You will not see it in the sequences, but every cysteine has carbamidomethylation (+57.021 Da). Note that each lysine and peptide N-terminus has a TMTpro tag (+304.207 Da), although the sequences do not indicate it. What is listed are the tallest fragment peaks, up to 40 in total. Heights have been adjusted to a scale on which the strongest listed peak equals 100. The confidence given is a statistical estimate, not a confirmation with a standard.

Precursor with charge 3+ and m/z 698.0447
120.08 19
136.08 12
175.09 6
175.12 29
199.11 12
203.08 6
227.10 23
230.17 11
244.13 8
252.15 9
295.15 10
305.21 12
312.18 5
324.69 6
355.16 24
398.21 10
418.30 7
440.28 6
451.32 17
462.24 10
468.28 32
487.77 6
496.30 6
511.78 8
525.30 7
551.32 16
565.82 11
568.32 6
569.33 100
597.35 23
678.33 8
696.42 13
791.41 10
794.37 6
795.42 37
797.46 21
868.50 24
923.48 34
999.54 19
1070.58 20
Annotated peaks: [(175.12, "y(1)"), (312.18, "y(2)"), (496.30, "y(4)"), (597.35, "y(5)"), (696.42, "y(6)"), (797.46, "y(7)"), (868.50, "y(8)"), (999.54, "y(9)"), (1070.58, "y(10)"), (468.28, "b(1)"), (569.33, "b(2)"), (795.42, "b(4)"), (923.48, "b(5)"), (295.15, "y(2)-NH3"), (551.32, "b(2)-H2O"), (440.28, "a(1)"), (175.09, "int AM-CO"), (199.11, "int TP"), (203.08, "int AM"), (227.10, "int PE"), (355.16, "int PEQ"), (136.08, "Y immonium"), (305.21, "cleaved tag")]
Best candidate: YTPEQVAMATVTALHR
ID confidence: 99%
Alternative assignments: nothing close
PTMs: only the fixed ones
Calculated mass: 2091.1108 Da
Error: +0.7 ppm
Share of listed intensity explained: 76%
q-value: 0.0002
Order not fixed by the main ion series: P3-E4, A13-L14

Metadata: organism=Rattus norvegicus. Conditions of this sample: strain: Wistar (RjHan:WI), male; material: liver; fraction: 1. Enzyme used for proteolysis: trypsin. Fragmentation: HCD; instrument: Q Exactive HF.